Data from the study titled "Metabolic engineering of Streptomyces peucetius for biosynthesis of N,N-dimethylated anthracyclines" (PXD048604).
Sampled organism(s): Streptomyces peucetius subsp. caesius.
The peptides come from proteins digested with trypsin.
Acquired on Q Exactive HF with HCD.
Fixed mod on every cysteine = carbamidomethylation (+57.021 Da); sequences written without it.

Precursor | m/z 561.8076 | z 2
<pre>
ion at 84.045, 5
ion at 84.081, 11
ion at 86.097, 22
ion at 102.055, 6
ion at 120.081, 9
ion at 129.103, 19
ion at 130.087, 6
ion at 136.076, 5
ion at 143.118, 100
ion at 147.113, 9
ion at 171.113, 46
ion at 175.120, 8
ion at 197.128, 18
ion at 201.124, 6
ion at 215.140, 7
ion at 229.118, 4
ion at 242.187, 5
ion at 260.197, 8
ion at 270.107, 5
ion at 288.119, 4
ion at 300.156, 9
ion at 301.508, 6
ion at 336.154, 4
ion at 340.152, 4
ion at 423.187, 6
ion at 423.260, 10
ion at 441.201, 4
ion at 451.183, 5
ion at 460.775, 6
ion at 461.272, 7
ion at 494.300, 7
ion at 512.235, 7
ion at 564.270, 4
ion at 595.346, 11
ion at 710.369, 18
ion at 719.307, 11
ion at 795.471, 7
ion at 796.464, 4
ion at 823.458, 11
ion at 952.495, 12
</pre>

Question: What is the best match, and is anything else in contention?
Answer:
  AVEIDTAYLK (99%)

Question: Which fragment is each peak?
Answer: imm. E-H2O = 84.045 | imm. K-NH3 = 84.081 | imm. L/I = 86.097 | imm. E = 102.055 | y(1)-H2O = 129.103 | y(1)-NH3 = 130.087 | imm. Y = 136.076 | a(2) = 143.118 | y(1) = 147.113 | b(2) = 171.113 | internal VE-CO = 201.124 | internal VE = 229.118 | y(2)-H2O = 242.187 | y(2) = 260.197 | internal DTA-H2O = 270.107 | internal DTA = 288.119 | b(3) = 300.156 | internal TAY = 336.154 | y(3) = 423.260 | internal DTAY = 451.183 | y(4) = 494.300 | y(5) = 595.346 | y(6) = 710.369 | y(7) = 823.458 | y(8) = 952.495